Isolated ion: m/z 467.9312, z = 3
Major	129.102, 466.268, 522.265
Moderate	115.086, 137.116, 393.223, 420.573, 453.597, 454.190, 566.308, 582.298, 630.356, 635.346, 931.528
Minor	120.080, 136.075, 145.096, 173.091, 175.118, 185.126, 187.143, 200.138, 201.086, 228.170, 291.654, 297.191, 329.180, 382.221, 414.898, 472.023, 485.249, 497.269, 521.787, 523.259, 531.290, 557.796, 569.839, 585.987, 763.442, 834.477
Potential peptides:
1. (+43.01)-VKAEPAKIEAFR (0.99)
PTMs: carbamylation on the N-terminus | Precursor error: -4.2 ppm | Share of listed intensity explained: 54% | Protein: Phosphoglycerate kinase 1 (PGK1, P00558) | Taxon: Homo sapiens | Order not shown by the fragments: A3-E4, A10-F11
Assignments:
y8^2	466.268
y4	522.265
y5	635.346
y10^2	566.308
y11^2	630.356
y8	931.528
a1	115.086
y3	393.223
y11^3	420.573
int(AE-28)	173.091
y6	763.442
int(PAK)	297.191
immonium F	120.080
y9-18^2	521.787
y10-17^2	557.796
y1	175.118
int(KA)	200.138
y6^2	382.221
y7	834.477
int(AE)	201.086
int(KAE)	329.180

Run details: Species of origin: Homo sapiens. Sample conditions: extract: whole proteome; method: triplex SILAC (light/medium/heavy), basic reversed-phase fractionation, Q Exactive; silac mix: light lenalidomide 1 uM, medium lenalidomide 10 uM, heavy DMSO; fraction: 23. The protein sample was treated with trypsin for digestion. Spectra were acquired by HCD fragmentation.